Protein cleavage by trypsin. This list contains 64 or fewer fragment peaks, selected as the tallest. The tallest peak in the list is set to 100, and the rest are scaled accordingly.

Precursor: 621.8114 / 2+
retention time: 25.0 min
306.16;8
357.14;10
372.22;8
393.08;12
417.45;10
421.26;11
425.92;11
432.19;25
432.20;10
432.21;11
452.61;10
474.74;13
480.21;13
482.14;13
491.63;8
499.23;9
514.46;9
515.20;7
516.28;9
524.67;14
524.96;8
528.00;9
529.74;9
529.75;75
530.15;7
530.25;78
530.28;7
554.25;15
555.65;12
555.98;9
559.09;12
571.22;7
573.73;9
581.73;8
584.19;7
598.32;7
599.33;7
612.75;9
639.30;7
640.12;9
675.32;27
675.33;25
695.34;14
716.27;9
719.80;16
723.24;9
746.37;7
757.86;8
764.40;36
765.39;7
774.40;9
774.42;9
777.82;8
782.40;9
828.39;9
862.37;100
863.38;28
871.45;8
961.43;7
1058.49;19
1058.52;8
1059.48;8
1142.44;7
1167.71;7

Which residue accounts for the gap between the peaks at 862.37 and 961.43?
The gap is 99.06, which matches valine (V), residue mass 99.07.

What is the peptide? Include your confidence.
LAPVPS(ph)PEPQK 99%

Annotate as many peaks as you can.
y(3) +PQK (372.22) | y(5) +PE (598.32) | y(7) +PS(ph) (862.37) | y(8) +V (961.43) | y(9) +P (1058.49) | y(9)++ (529.75) | y(7)-H3PO4 (764.40) | y(10)-H3PO4++ (516.28) | y(9)++ isotope (530.25)